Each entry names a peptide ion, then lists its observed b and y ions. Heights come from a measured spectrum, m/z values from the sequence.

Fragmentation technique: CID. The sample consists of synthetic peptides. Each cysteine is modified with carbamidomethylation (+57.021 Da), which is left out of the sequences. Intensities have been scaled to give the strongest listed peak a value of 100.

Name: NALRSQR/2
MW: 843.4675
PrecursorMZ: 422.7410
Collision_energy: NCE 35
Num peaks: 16
175.119 70 y1
186.087 33 b2
228.140 3 b4++
271.656 6 b5++
273.659 5 y4++
299.171 31 b3
303.178 18 y2
330.201 18 y5++
365.720 30 y6++
390.210 90 y3
455.272 33 b4
542.305 18 b5
546.311 12 y4
659.395 6 y5
670.363 100 b6
730.432 1 y6

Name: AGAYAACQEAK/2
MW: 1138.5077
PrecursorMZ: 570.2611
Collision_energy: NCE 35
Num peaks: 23
200.103 6 b3
218.150 6 y2
318.145 7 y5++
347.193 5 y3
353.663 1 y6++
363.166 18 b4
389.182 11 y7++
434.203 33 b5
470.713 34 y8++
475.251 10 y4
505.241 23 b6
506.232 26 y9++
534.743 6 y10++
635.282 47 y5
665.271 7 b7
706.319 100 y6
777.356 88 y7
793.330 6 b8
922.372 14 b9
940.419 18 y8
993.409 18 b10
1011.456 2 y9
1068.478 1 y10

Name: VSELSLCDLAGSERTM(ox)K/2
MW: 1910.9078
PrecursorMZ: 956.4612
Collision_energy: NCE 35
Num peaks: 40
294.148 4 y2
316.150 4 b3
395.196 6 y3
429.234 8 b4
448.219 4 y8++
504.761 4 y9++
516.266 6 b5
551.297 22 y4
562.274 3 y10++
629.350 13 b6
642.290 10 y11++
680.340 15 y5
698.832 14 y12++
742.348 37 y13++
759.367 7 b14++
767.372 50 y6
789.381 10 b7
798.890 48 y14++
809.891 14 b15++
824.393 95 y7
863.411 24 y15++
883.408 17 b16++
895.430 56 y8
904.408 36 b8
906.927 33 y16++
1008.514 100 y9
1017.492 9 b9
1088.529 17 b10
1123.541 35 y10
1145.551 6 b11
1232.583 6 b12
1283.572 65 y11
1361.625 5 b13
1396.656 30 y12
1483.688 35 y13
1517.726 20 b14
1596.772 3 y14
1618.774 12 b15
1725.815 1 y15
1765.810 6 b16

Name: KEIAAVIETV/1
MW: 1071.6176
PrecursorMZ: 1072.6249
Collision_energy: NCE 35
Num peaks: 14
348.177 1 y3
371.229 9 b3
442.266 7 b4
461.261 1 y4
513.303 16 b5
560.329 1 y5
612.372 70 b6
631.366 1 y6
702.403 1 y7
725.456 84 b7
815.487 1 y8
854.498 100 b8
944.530 1 y9
955.546 100 b9

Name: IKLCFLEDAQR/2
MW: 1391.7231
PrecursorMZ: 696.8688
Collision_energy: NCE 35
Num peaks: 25
242.186 12 b2
303.178 9 y2
355.270 50 b3
366.188 28 y6++
374.215 33 y3
388.230 1 b6++
452.752 8 b7++
489.242 22 y4
510.265 3 b8++
515.301 23 b4
545.784 3 b9++
576.279 6 y9++
618.284 35 y5
640.327 51 y10++
662.369 18 b5
731.368 26 y6
775.453 18 b6
878.437 37 y7
904.496 11 b7
1019.523 30 b8
1038.467 62 y8
1090.560 4 b9
1151.551 100 y9
1218.619 21 b10
1279.646 2 y10

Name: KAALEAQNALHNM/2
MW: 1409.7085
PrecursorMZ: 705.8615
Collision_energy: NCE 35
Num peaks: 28
200.139 1 b2
264.101 7 y2
271.176 3 b3
350.166 1 y6++
384.261 13 b4
401.160 38 y3
414.195 1 y7++
449.243 4 b9++
513.303 16 b5
514.235 14 y9++
514.244 14 y4
574.315 87 b11++
584.340 12 b6
585.281 12 y5
606.296 2 y11++
631.336 79 b12++
699.324 4 y6
712.399 5 b7
826.442 8 b8
827.383 11 y7
897.479 22 b9
898.420 42 y8
1010.563 100 b10
1027.463 26 y9
1140.547 11 y10
1147.622 18 b11
1211.584 17 y11
1282.621 15 y12

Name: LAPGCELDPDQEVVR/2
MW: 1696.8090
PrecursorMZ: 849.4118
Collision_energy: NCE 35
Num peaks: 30
274.187 1 y2
282.181 1 b3
339.203 1 b4
373.256 1 y3
479.235 1 y8++
499.233 1 b5
502.298 1 y4
600.299 1 y10++
628.276 1 b6
630.357 2 y5
680.314 1 y11++
708.825 1 y12++
741.360 2 b7
745.384 1 y6
757.351 100 y13++
792.870 2 y14++
842.437 7 y7
856.387 1 b8
953.440 1 b9
957.464 4 y8
1068.467 1 b10
1070.548 2 y9
1196.525 1 b11
1199.590 1 y10
1325.568 1 b12
1359.621 1 y11
1416.642 1 y12
1424.636 1 b13
1513.695 1 y13
1523.705 1 b14